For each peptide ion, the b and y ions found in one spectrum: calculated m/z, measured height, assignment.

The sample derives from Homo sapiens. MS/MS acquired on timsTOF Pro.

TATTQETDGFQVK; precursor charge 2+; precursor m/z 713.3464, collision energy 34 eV
246.181	63	y(2)
274.140	85	b(3)
374.240	36	y(3)
375.187	62	b(4)
503.246	42	b(5)
521.308	43	y(4)
578.330	83	y(5)
693.357	38	y(6)
733.336	34	b(7)
794.404	100	y(7)
923.447	59	y(8)
1051.505	41	y(9)
1052.453	31	b(10)
1152.553	58	y(10)
1180.512	22	b(11)
1253.601	25	y(11)
1324.638	42	y(12)

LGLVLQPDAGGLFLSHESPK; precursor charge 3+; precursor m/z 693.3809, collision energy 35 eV
244.166	52	y(2)
284.197	82	b(3)
383.265	61	b(4)
496.349	57	b(5)
557.798	46	y(10)++
586.309	75	y(11)++
597.299	88	y(5)
679.341	18	y(13)++
684.331	31	y(6)
727.867	100	y(14)++
797.415	27	y(7)
944.484	35	y(8)
1171.611	46	y(11)
1454.727	21	y(14)

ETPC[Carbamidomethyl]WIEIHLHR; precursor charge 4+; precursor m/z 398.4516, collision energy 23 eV
281.664	100	y(4)++
312.178	89	y(2)
425.262	80	y(3)
562.321	50	y(4)
675.405	71	y(5)
804.448	65	y(6)

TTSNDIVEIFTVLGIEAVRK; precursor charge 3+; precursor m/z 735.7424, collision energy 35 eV
201.645	1	y(3)++
203.103	3	b(2)
290.135	2	b(3)
303.214	6	y(2)
358.227	3	y(6)++
386.737	4	y(7)++
402.282	3	y(3)
404.178	2	b(4)
443.279	4	y(8)++
473.319	11	y(4)
492.814	2	y(9)++
519.205	16	b(5)
543.338	4	y(10)++
602.362	33	y(5)
616.872	9	y(11)++
632.289	11	b(6)
673.414	17	y(12)++
715.446	17	y(6)
731.357	4	b(7)
737.935	18	y(13)++
772.468	100	y(7)
787.469	32	y(14)++
844.011	16	y(15)++
860.400	7	b(8)
885.552	56	y(8)
901.525	6	y(16)++
958.546	14	y(17)++
973.484	5	b(9)
984.620	15	y(9)
1002.062	25	y(18)++
1052.586	5	y(19)++
1085.668	15	y(10)
1120.552	1	b(10)
1221.600	1	b(11)
1232.736	13	y(11)
1320.668	1	b(12)
1345.820	4	y(12)
1474.863	3	y(13)
1490.774	1	b(14)
1573.931	2	y(14)

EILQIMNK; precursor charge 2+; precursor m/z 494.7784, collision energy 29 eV
243.134	56	b(2)
261.156	100	y(2)
392.196	34	y(3)
505.280	17	y(4)
633.339	35	y(5)
728.401	28	b(6)
746.423	30	y(6)
859.507	18	y(7)

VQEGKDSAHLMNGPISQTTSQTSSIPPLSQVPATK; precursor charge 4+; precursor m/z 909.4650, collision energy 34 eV
319.198	43	y(3)
416.250	100	y(4)
515.319	25	y(5)
519.303	93	y(10)++
730.409	30	y(7)
744.352	50	b(7)
789.391	66	b(15)++
815.389	35	b(8)
843.493	40	y(8)
947.460	47	b(18)++
1037.599	38	y(10)

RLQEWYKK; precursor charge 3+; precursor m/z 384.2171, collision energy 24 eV
270.192	100	b(2)
275.208	69	y(2)
312.679	97	y(4)++
377.200	88	y(5)++
398.251	57	b(3)
438.271	56	y(3)
527.294	55	b(4)
624.350	56	y(4)

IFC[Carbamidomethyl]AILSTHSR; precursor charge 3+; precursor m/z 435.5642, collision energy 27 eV
262.151	47	y(2)
399.210	48	y(3)
492.228	45	b(4)
500.258	39	y(4)
522.271	47	b(9)++
587.290	100	y(5)
700.374	12	y(6)
813.458	68	y(7)
884.495	58	y(8)

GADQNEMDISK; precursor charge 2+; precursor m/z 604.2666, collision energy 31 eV
234.145	35	y(2)
244.093	98	b(3)
347.229	53	y(3)
462.256	38	y(4)
486.194	83	b(5)
593.296	54	y(5)
722.339	100	y(6)
836.382	55	y(7)
964.440	50	y(8)
1079.467	30	y(9)